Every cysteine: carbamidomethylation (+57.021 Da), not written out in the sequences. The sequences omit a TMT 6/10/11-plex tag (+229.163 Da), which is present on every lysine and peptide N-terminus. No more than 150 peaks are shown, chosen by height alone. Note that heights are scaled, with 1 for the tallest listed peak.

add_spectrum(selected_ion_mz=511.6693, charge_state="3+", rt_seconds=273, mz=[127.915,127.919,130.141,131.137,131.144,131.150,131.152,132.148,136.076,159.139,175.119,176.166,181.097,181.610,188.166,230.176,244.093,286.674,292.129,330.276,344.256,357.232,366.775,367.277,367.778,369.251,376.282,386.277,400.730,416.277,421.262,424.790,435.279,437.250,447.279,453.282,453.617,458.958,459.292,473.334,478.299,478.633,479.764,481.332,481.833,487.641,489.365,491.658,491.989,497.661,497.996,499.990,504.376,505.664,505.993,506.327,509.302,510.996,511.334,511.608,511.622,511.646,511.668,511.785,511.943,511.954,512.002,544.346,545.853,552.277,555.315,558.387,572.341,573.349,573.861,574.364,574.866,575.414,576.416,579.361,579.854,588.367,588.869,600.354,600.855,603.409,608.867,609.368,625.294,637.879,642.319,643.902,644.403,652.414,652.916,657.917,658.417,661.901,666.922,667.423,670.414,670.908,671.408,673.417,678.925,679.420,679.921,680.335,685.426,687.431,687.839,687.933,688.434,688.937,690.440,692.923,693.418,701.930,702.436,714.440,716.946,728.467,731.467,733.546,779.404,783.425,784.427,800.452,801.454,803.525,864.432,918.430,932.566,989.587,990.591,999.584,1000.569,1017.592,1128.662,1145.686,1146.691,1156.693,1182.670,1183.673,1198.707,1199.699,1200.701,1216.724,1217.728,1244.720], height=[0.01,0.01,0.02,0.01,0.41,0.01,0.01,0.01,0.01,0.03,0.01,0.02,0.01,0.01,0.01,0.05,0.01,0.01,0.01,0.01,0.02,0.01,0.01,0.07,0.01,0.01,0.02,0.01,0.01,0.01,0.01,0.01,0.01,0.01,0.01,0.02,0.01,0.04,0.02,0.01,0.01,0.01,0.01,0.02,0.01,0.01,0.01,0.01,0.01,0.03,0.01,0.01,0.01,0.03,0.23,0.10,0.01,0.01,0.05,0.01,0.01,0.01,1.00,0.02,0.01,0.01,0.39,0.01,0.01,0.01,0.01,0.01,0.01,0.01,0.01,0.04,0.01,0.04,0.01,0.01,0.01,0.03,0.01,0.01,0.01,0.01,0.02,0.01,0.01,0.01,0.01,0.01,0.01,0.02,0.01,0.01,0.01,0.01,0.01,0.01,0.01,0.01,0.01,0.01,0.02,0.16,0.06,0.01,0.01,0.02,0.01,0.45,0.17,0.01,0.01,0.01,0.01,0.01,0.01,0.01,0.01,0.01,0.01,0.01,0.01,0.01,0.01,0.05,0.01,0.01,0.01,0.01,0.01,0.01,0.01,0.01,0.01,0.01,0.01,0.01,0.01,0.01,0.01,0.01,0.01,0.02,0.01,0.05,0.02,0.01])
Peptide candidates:
1) RGEIDKK [98%]
PTMs: only the fixed ones; Backbone bonds with an ion: 6 of 6; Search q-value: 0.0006; Species: Escherichia coli
Peaks accounted for: 376.282 y1; 733.546 y2; 367.277 y2 2+; 424.790 y3 2+; 481.332 y4 2+; 545.853 y5 2+; 574.364 y6 2+; 386.277 b1; 572.341 b3; 286.674 b3 2+; 685.426 b4; 800.452 b5; 400.730 b5 2+; 579.361 b6 2+; 416.277 y3-NH3 2+; 555.315 b3-NH3; 783.425 b5-NH3; 544.346 a3; 505.664 precursor-H2O 3+; 505.993 precursor-NH3 3+; 511.668 precursor 3+; 130.141 reporter ion; 131.137 reporter ion; 131.144 reporter ion; 131.150 reporter ion; 132.148 reporter ion isotope; 367.778 y2 2+ isotope; 481.833 y4 2+ isotope; 506.327 precursor-NH3 3+ isotope; 573.349 b3 isotope; 574.866 y6 2+ isotope; 784.427 b5-NH3 isotope; 801.454 b5 isotope

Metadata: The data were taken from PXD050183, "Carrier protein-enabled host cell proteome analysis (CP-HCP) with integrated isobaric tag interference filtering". Sample origin: Escherichia coli. Experimental condition: strain: DH5-alpha; material: cell lysate digest; medium: LB broth. Digest: trypsin. Fragmentation was carried out by HCD, with Orbitrap Fusion as the instrument.